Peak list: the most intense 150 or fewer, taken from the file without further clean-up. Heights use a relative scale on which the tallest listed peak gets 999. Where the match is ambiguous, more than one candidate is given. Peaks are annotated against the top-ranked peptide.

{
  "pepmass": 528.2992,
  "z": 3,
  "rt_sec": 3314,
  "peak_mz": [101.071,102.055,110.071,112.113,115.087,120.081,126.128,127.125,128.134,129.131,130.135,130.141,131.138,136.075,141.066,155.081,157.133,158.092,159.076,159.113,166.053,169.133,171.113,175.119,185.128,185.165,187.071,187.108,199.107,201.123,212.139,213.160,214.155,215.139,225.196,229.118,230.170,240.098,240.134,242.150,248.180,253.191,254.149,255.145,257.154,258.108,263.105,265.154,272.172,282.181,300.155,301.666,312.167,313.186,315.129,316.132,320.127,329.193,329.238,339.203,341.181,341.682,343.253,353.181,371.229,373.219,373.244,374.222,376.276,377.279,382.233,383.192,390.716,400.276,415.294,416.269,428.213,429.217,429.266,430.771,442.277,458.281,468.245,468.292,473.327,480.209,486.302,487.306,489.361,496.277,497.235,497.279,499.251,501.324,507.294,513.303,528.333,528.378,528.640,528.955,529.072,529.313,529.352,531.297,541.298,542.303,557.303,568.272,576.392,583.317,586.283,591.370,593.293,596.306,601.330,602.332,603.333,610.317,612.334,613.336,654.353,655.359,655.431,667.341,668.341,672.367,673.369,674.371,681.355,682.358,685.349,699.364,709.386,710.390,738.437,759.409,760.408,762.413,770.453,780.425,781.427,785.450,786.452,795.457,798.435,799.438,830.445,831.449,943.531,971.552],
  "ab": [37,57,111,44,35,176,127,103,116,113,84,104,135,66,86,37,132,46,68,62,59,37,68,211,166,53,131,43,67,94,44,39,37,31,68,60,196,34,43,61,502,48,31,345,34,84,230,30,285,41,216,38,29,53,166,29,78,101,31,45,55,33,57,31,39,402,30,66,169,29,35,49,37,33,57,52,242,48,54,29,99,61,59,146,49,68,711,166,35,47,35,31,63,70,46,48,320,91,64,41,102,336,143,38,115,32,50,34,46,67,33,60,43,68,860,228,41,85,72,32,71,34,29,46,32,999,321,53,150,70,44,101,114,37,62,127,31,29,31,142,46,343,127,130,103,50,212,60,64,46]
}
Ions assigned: 175.12: y1 +R, 272.17: y2 +P, 373.22: y3 +T, 486.30: y4 +L, 601.33: y5 +D, 672.37: y6 +A, 785.45: y7 +L, 971.55: y9 +SV, 171.11: b2 +LG, 300.16: b3 +E, 428.21: b4 +Q, 541.30: b5 +I, 612.33: b6 +A, 699.36: b7 +S, 798.44: b8 +V, 158.09: y1-NH3, 255.15: y2-NH3, 468.29: y4-H2O, 583.32: y5-H2O, 654.35: y6-H2O, 681.36: b7-H2O, 780.43: b8-H2O, 513.30: a5, 141.07: int AS-H2O, 157.13: int IA-CO, 159.08: int AS, 159.11: int SV-CO, 185.13: int IA, 185.17: int VL-CO, 187.07: int GE, 187.11: int SV, 199.11: int TP, 201.12: int DL-CO, 213.16: int VL, 214.16: int QI-CO, 215.14: int LT, 229.12: int DL, 240.10: int EQ-H2O, 242.15: int QI, 258.11: int EQ, 313.19: int QIA, 315.13: int GEQ, 371.23: int IASV, 101.07: imm(Q), 102.06: imm(E), 126.13: reporter, 127.13: reporter, 128.13: reporter, 129.13: reporter, 130.14: reporter, 130.14: reporter, 131.14: reporter, 316.13: int GEQ iso1, 374.22: y3 iso1, 429.22: b4 iso1, 487.31: y4 iso1, 542.30: b5 iso1, 602.33: y5 iso1, 603.33: y5 iso2, 613.34: b6 iso1, 655.36: y6-H2O iso1, 673.37: y6 iso1, 674.37: y6 iso2, 682.36: b7-H2O iso1, 781.43: b8-H2O iso1, 786.45: y7 iso1, 799.44: b8 iso1
Top hit: LGEQIASVLADLTPR
Confidence: confident, 99%
Modifications: none
Calculated monoisotopic mass: 1581.8726 Da
Error: +2.0 ppm
Intensity explained: 61%
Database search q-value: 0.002
From protein: RNA polymerase sigma factor SigA (sigA, A0A6P1ZME2)
Residues: 516-530
Observed mass: 1581.876 Da

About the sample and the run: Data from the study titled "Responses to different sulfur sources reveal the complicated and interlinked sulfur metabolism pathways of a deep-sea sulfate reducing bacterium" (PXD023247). The biological source of the sample is Oceanidesulfovibrio marinus. The sample: run type: fraction series; strain: CS1; material: cells. Proteins were cut into peptides with trypsin. Recorded with HCD fragmentation (instrument: Q Exactive Plus).